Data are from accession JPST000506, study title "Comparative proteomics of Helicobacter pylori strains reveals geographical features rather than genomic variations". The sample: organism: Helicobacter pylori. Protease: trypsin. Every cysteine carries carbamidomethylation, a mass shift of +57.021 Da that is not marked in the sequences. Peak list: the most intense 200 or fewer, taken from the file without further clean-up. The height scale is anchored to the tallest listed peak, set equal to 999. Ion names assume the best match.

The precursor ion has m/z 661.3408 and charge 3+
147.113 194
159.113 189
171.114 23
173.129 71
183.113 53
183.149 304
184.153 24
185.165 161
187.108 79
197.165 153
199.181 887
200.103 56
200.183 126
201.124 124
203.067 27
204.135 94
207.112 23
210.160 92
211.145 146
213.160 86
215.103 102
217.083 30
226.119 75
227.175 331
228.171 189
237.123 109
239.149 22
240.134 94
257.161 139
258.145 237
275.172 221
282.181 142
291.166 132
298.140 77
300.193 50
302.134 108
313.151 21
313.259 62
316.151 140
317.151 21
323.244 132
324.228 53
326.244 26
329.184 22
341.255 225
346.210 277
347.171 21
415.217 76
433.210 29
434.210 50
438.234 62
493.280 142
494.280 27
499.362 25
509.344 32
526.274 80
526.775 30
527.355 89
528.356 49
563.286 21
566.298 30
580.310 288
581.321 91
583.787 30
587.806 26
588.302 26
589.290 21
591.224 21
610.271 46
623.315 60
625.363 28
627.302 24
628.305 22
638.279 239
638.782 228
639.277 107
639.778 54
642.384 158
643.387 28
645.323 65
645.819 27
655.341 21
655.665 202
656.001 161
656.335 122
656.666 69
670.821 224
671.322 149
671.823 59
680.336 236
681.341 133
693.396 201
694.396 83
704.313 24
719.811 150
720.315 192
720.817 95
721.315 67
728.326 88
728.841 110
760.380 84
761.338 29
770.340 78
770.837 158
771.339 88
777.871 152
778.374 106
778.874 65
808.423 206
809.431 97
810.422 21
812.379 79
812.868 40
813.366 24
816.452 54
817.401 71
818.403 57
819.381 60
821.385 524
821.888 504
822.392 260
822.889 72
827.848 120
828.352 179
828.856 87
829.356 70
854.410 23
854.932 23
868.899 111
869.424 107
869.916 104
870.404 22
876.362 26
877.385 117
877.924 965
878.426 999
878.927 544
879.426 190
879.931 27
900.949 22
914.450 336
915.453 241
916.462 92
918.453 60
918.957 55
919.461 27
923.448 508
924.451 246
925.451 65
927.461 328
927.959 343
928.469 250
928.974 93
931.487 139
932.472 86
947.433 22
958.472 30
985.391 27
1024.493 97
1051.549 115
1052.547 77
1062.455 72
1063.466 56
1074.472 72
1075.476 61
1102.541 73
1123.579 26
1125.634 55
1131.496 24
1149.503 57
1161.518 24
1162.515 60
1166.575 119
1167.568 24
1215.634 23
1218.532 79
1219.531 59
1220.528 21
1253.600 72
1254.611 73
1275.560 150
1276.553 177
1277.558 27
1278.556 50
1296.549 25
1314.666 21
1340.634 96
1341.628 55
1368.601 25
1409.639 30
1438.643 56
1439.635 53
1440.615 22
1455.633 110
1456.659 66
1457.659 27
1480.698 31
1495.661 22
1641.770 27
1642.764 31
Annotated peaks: y1 +K = 147.113 | y9 = 1051.549 | y9^2 = 526.274 | b2 +VI = 213.160 | b3 +S = 300.193 | b9 = 931.487 | b11 +DD = 1161.518 | b16^2 = 854.410 | b17^2 +K = 918.453 | y10-H2O^2 = 581.321 | b3-H2O = 282.181 | b9-NH3 = 914.450 | a2 = 185.165 | prec-H2O^3 = 655.341 | prec-NH3^3 = 655.665 | y9^2 M+1 = 526.775 | prec-NH3^3 M+1 = 656.001 | prec-NH3^3 M+2 = 656.335 | prec-NH3^3 M+3 = 656.666 | b9-NH3 M+1 = 915.453 | b9-NH3 M+2 = 916.462 | b17^2 M+1 = 918.957 | b17^2 M+2 = 919.461 | y9 M+1 = 1052.547
Peptide call: VISVDSSDKDDLSFAQKK
Estimated confidence: tentative, 60%
Neutral mass: 1981.001 Da
Apparently also in the isolation window: IIVDTYGGSCPHGGGAFSGK, 3+, precursor 660.65. Ions: y2 = 204.135 | b2 = 227.175 | y3 = 291.166 | b3 = 326.244 | y4 = 438.234 | y6 = 566.298 | y7 = 623.315 | y8 = 680.336 | y9 = 817.401 | y13 = 1218.532 | y14 = 1275.560